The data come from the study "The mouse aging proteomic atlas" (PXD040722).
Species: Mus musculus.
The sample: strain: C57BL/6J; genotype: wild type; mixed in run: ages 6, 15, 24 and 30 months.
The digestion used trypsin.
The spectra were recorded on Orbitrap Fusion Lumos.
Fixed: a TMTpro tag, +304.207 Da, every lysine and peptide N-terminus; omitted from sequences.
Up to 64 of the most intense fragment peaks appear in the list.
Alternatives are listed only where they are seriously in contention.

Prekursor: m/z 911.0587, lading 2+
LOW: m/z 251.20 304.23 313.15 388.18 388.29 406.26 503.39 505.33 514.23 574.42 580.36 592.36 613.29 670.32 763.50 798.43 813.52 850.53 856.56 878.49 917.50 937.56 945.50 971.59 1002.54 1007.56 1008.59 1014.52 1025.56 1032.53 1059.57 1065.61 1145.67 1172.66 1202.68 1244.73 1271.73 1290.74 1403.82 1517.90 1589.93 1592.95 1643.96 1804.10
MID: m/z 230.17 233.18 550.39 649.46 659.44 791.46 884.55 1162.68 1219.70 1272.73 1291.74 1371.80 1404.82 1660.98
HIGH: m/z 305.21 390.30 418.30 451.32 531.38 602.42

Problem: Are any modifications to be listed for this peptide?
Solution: No.

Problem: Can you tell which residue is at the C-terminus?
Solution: Lysine, written K.

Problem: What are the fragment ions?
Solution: y1+ = 451.32, y2+ = 550.39, y3+ = 649.46, y4+ = 763.50, y5+ = 850.53, y6+ = 937.56, y9+ = 1162.68, y10+ = 1219.70, y11+ = 1290.74, y12+ = 1403.82, b1+ = 418.30, b2+ = 531.38, b3+ = 602.42, b4+ = 659.44, b6+ = 813.52, b7+ = 884.55, b8+ = 971.59, b10+ = 1172.66, b11+ = 1271.73, y11-H2O+ = 1272.73, a1+ = 390.30, a2+ = 503.39, a3+ = 574.42, a7+ = 856.56, int PGAS = 313.15, int SSNV = 388.18, int PGASSN = 514.23, cleaved tag = 305.21

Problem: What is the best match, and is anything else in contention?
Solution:
1. ILAGPGASSNVVK [99%]